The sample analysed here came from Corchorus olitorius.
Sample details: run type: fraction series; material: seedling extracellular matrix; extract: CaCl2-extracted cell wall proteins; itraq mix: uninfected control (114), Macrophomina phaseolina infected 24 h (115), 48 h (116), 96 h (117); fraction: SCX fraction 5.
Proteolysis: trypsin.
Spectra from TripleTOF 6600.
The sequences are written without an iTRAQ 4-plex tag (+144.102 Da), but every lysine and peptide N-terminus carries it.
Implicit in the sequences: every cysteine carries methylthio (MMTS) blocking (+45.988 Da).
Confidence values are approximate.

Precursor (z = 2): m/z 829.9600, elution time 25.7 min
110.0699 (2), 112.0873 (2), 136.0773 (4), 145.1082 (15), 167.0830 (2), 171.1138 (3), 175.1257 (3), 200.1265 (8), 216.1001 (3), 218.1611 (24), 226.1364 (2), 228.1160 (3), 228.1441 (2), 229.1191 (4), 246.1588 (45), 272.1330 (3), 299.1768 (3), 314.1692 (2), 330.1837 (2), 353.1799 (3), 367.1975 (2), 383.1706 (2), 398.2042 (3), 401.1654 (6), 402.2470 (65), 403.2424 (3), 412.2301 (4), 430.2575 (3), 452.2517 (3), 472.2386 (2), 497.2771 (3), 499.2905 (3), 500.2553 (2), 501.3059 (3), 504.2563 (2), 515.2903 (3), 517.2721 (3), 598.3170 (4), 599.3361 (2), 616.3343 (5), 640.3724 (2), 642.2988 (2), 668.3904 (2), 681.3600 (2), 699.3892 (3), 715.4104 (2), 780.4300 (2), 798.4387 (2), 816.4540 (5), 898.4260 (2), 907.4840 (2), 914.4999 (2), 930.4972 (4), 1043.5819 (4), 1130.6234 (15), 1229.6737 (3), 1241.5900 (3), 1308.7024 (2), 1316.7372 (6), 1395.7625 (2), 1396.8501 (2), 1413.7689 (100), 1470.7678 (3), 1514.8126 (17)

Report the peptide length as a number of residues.
Number of residues: 15.

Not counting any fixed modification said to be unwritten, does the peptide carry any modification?
No modification to report.

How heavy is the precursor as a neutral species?
Mass (neutral) 1657.905 Da, computed as (m/z − 1.00728) × 2.

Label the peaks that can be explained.
y14	1413.7689
y4	402.2470
b1	246.1588
a1	218.1611
y11	1130.6234
whole tag	145.1082
y13	1316.7372
y8	816.4540
b5	616.3343
y9	930.4972
b3-H2O	412.2301
int(DL)	229.1191
b5-H2O	598.3170
b9	1043.5819
y1	175.1257
int(LG)	171.1138
y3-NH3	272.1330
y5	517.2721
y12	1229.6737
int(NT)	216.1001
y14-H2O	1395.7625
imm. R-NH3	112.0873
int(VVD)	314.1692
y5-NH3	500.2553
y7	715.4104
y8-H2O	798.4387

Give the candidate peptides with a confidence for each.
TPSVSINTVVDLGGR, 0.99